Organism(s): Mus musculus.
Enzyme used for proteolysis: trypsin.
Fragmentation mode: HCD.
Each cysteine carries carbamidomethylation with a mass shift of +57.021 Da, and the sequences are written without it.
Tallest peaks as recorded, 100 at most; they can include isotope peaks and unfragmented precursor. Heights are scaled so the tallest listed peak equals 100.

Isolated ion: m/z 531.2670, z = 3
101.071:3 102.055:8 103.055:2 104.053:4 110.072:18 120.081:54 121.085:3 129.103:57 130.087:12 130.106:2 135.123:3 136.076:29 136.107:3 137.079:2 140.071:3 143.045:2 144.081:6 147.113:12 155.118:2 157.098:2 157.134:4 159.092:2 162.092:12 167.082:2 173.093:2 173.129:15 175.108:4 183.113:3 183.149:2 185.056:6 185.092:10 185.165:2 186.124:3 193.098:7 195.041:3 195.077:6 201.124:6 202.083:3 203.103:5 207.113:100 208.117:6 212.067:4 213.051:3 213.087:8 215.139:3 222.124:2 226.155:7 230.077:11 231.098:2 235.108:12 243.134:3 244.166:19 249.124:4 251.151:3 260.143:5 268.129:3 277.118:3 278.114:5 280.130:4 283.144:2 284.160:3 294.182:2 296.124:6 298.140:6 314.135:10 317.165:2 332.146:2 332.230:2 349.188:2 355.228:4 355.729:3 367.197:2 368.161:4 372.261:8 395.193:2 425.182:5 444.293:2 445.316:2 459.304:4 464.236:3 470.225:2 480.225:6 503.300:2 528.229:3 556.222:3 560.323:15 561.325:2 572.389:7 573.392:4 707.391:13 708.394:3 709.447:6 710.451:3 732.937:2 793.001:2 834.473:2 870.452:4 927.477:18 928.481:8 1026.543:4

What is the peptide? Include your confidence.
SFETTVGYFGMKPK, secure

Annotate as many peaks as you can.
immonium E at 102.055; immonium M at 104.053; immonium F at 120.081; immonium F+i at 121.085; y1-H2O at 129.103; y1-NH3 at 130.087; y1-H2O+i at 130.106; immonium Y at 136.076; immonium Y+i at 137.079; y1 at 147.113; internal-VG at 157.098; internal-TV-CO at 173.129; internal-TT-CO at 175.108; internal-TV-H2O at 183.113; internal-TT-H2O at 185.092; internal-TV at 201.124; internal-TT at 203.103; a2 at 207.113; a2+i at 208.117; internal-ET-H2O at 213.087; y2-H2O at 226.155; internal-ET at 231.098; b2 at 235.108; y2 at 244.166; internal-FE-CO at 249.124; internal-MK at 260.143; internal-FE at 277.118; internal-ETT-H2O at 314.135; internal-GMK at 317.165; internal-ETT at 332.146; internal-GYF at 368.161; y3 at 372.261; internal-GYFG at 425.182; internal-FGMK at 464.236; y4 at 503.300; y5 at 560.323; y5+i at 561.325; y6 at 707.391; y6+i at 708.394; y7 at 870.452; y8 at 927.477; y8+i at 928.481; y9 at 1026.543

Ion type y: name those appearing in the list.
y1, y2, y3, y4, y5, y6, y7, y8 and y9.